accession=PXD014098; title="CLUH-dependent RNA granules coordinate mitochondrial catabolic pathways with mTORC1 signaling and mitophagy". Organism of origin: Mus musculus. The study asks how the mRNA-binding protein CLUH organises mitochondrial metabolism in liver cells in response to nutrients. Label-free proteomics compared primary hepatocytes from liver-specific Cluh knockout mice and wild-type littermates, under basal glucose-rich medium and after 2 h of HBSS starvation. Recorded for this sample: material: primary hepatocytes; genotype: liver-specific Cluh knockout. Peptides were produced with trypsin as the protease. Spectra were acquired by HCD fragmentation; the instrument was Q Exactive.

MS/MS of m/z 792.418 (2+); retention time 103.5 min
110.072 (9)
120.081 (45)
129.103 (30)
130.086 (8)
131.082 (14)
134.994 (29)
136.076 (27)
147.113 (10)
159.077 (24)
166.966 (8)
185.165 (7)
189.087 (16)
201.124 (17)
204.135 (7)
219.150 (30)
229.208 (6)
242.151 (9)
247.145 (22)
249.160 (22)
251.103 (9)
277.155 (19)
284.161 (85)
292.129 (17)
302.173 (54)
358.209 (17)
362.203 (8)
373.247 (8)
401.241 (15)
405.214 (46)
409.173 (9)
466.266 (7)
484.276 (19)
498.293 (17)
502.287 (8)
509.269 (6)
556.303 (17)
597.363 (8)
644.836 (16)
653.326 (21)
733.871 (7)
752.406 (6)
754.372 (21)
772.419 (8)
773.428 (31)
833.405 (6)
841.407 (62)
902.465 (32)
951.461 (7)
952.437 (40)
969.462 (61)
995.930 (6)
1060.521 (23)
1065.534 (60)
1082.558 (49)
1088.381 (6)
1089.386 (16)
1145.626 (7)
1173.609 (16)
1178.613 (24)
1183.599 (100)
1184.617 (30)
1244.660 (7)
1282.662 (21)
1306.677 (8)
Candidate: TSLVTIQSTGSFSQK
Estimated confidence: secure, 99%
Close rivals: none
Modified residues: none
Molecular formula: C68H114N18O25
Calculated mass: 1582.8203 Da
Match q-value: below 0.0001
Species: Mus musculus
Neutral mass: 1582.821 Da
Residues the ladder does not order: T1-S2, G10-S11, S13-Q14
Assigned peaks:
  147.113 y1 +K
  362.203 y3 +SQ
  509.269 y4 +F
  653.326 y6 +GS
  754.372 y7 +T
  841.407 y8 +S
  969.462 y9 +Q
  1082.558 y10 +I
  1183.599 y11 +T
  1282.662 y12 +V
  189.087 b2 +TS
  302.173 b3 +L
  401.241 b4 +V
  502.287 b5 +T
  129.103 y1-H2O
  130.086 y1-NH3
  951.461 y9-H2O
  952.437 y9-NH3
  1065.534 y10-NH3
  284.161 b3-H2O
  484.276 b5-H2O
  597.363 b6-H2O
  373.247 a4
  131.082 int(TG-CO)
  159.077 int(TG)
  201.124 int(SL)
  242.151 int(IQ)
  292.129 int(GSF)
  120.081 imm F